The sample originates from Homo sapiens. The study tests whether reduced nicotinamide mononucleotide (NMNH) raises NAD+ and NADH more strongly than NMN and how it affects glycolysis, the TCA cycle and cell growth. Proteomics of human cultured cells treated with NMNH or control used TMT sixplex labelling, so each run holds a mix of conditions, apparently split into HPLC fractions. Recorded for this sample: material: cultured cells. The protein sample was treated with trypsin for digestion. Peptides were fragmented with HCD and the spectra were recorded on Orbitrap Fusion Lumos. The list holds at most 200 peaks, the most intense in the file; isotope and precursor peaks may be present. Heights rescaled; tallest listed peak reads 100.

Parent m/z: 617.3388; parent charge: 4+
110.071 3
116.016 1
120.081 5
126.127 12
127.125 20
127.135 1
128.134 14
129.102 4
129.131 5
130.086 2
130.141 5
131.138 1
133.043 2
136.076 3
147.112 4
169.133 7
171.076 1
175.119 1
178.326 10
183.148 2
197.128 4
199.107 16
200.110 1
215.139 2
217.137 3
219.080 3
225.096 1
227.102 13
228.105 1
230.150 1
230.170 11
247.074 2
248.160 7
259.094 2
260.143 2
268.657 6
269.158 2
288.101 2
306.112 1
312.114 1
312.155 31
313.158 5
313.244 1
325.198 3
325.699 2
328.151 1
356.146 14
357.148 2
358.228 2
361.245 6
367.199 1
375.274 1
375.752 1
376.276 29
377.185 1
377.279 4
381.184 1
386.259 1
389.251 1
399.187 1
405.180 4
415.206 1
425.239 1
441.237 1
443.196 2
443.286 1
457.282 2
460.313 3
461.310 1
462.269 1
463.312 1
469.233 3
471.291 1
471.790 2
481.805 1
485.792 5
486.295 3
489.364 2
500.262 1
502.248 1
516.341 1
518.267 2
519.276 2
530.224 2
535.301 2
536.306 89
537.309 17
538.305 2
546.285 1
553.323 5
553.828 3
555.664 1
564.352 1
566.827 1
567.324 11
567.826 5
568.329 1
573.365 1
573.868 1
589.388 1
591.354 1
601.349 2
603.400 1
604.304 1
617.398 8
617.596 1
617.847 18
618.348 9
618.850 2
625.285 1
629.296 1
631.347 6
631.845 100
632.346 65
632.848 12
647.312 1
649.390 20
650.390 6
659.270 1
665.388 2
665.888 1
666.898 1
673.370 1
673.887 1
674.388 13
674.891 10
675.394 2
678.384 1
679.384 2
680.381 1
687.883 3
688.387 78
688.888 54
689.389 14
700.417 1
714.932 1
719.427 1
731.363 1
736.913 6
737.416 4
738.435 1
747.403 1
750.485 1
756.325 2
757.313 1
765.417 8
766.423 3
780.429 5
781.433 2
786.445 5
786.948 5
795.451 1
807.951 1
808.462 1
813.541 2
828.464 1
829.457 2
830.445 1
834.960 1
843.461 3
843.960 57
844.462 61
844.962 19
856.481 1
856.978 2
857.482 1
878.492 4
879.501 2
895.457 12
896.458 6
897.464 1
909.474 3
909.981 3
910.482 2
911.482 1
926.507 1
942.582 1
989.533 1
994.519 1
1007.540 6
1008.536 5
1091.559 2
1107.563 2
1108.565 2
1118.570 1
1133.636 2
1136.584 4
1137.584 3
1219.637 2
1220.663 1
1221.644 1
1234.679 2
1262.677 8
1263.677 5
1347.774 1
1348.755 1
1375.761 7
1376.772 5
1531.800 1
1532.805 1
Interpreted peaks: 376.276 y1, 536.306 y2, 268.657 y2++, 649.390 y3, 325.198 y3++, 780.429 y4, 895.457 y5, 994.519 y6, 750.485 b2, 375.752 b2++, 457.282 b3++, 485.792 b4++, 1133.636 b5, 567.324 b5++, 1262.677 b6, 631.845 b6++, 1375.761 b7, 688.387 b7++, 736.913 b8++, 786.445 b9++, 843.960 b10++, 909.474 b11++, 519.276 y2-NH3, 260.143 y2-NH3++, 679.384 b7-H2O++, 834.960 b10-H2O++, 1234.679 a6, 1347.774 a7, 169.133 internal-PV-CO, 197.128 internal-PV, 219.080 internal-DM-CO, 247.074 internal-DM, 312.155 internal-PVD, 425.239 internal-IPVD, 443.196 internal-PVDM, 133.043 Imm-C(cam), 136.076 Imm-Y, 230.170 tag ion, 126.127 reporter, 127.125 reporter, 127.135 reporter, 128.134 reporter, 129.131 reporter, 130.141 reporter, 131.138 reporter, 269.158 y2++ iso1, 313.158 internal-PVD iso1, 325.699 y3++ iso1, 377.279 y1 iso1, 486.295 b4++ iso1, 537.309 y2 iso1, 567.826 b5++ iso1, 568.329 b5++ iso2, 632.346 b6++ iso1, 632.848 b6++ iso2, 650.390 y3 iso1, 688.888 b7++ iso1, 689.389 b7++ iso2, 737.416 b8++ iso1, 781.433 y4 iso1, 786.948 b9++ iso1, 844.462 b10++ iso1, 844.962 b10++ iso2, 896.458 y5 iso1, 897.464 y5 iso2, 909.981 b11++ iso1, 910.482 b11++ iso2, 1263.677 b6 iso1, 1376.772 b7 iso1
Best match: (+229.16)-YK(+229.16)YGYEIPVDMLC(+57.02)K(+229.16) [very strong, 99%]
Modified residues: a TMT 6/10/11-plex tag on the N-terminus, a TMT 6/10/11-plex tag on K2, carbamidomethylation on C13 and a TMT 6/10/11-plex tag on K14
Elemental formula: C106[13C]12H183N20[15N]3O29S2
Mass error: -1.9 ppm
Bonds covered: 12 of 13
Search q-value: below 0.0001
Source protein: Proteasome subunit alpha type-6 (PSMA6, P60900)
Order taken from the database: Y1-K2